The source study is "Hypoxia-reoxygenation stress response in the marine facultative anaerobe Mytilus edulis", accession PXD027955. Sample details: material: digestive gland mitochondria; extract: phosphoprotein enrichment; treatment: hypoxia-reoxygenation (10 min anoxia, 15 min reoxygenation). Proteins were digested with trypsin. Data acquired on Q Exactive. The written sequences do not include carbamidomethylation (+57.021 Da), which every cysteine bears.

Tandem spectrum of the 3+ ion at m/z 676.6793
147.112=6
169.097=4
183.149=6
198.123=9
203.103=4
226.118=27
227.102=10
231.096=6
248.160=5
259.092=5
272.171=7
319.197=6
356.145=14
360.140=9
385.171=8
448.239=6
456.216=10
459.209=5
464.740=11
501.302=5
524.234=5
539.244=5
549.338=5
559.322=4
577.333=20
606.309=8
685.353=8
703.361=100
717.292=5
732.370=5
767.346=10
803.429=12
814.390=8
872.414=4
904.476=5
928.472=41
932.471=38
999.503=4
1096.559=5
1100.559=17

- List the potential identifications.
    KLTYAPEEPAPQPSAEATK (prob. 99%)

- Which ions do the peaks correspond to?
  y1 +K 147.112; y2 +T 248.160; y3 +A 319.197; y4 +E 448.239; y6 +SA 606.309; y7 +P 703.361; y9 +PQ 928.472; y9^2 464.740; y10 +A 999.503; y11 +P 1096.559; b5 577.333; b7 +PE 803.429; b8 +E 932.471; b10 +PA 1100.559; y7-H2O 685.353; y8-NH3 814.390; b5-H2O 559.322; a5 549.338; a8 904.476; int. AP 169.097; int. PQ-CO 198.123; int. PQ 226.118; int. PE 227.102; int. EE-CO 231.096; int. EE 259.092; int. PEE 356.145; int. PSAE 385.171; int. PEEPA 524.234

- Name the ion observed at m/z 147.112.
  The peak at m/z 147.112 is the ion y1, which here means the last residue (K), charge 1+.

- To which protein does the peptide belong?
  ARRB (MEDL_37092, A0A8S3SZS6), residues 182 to 200.